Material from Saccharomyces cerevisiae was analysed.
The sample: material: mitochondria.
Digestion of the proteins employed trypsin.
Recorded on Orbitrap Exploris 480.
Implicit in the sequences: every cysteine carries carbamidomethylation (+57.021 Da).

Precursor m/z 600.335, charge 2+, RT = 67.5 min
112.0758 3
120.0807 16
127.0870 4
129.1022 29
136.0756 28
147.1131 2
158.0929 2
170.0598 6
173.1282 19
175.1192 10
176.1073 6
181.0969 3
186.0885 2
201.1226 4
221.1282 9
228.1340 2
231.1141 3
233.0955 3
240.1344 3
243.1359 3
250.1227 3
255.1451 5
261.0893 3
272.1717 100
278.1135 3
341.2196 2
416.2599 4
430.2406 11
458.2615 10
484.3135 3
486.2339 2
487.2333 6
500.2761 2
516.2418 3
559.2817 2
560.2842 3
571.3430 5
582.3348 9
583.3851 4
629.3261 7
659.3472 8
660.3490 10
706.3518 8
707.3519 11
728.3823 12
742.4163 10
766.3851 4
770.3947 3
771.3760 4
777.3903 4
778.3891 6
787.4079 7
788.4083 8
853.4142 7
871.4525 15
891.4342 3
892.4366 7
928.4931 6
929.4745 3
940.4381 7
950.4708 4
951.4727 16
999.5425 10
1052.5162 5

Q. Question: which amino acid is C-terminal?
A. Residue: arginine (R).

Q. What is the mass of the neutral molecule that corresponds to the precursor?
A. It comes to 1198.655 Da, via (m/z − 1.00728) × 2.

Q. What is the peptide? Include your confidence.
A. {"TVKELIEDPR": "almost certain"}

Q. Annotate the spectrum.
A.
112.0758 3 n/a
120.0807 16 n/a
127.0870 4 n/a
129.1022 29 n/a
136.0756 28 n/a
147.1131 2 n/a
158.0929 2 y1-17
170.0598 6 n/a
173.1282 19 a2
175.1192 10 y1
176.1073 6 n/a
181.0969 3 n/a
186.0885 2 n/a
201.1226 4 b2
221.1282 9 n/a
228.1340 2 n/a
231.1141 3 n/a
233.0955 3 n/a
240.1344 3 n/a
243.1359 3 n/a
250.1227 3 n/a
255.1451 5 y2-17
261.0893 3 n/a
272.1717 100 y2
278.1135 3 n/a
341.2196 2 n/a
416.2599 4 n/a
430.2406 11 n/a
458.2615 10 b4
484.3135 3 int. KELI
486.2339 2 n/a
487.2333 6 n/a
500.2761 2 y8^2
516.2418 3 y4
559.2817 2 n/a
560.2842 3 n/a
571.3430 5 b5
582.3348 9 n/a
583.3851 4 n/a
629.3261 7 y5
659.3472 8 n/a
660.3490 10 n/a
706.3518 8 n/a
707.3519 11 n/a
728.3823 12 n/a
742.4163 10 y6
766.3851 4 n/a
770.3947 3 n/a
771.3760 4 n/a
777.3903 4 n/a
778.3891 6 n/a
787.4079 7 n/a
788.4083 8 n/a
853.4142 7 n/a
871.4525 15 y7
891.4342 3 n/a
892.4366 7 n/a
928.4931 6 b8
929.4745 3 n/a
940.4381 7 n/a
950.4708 4 n/a
951.4727 16 n/a
999.5425 10 y8
1052.5162 5 n/a

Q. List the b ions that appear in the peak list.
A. b2, b4, b5 and b8.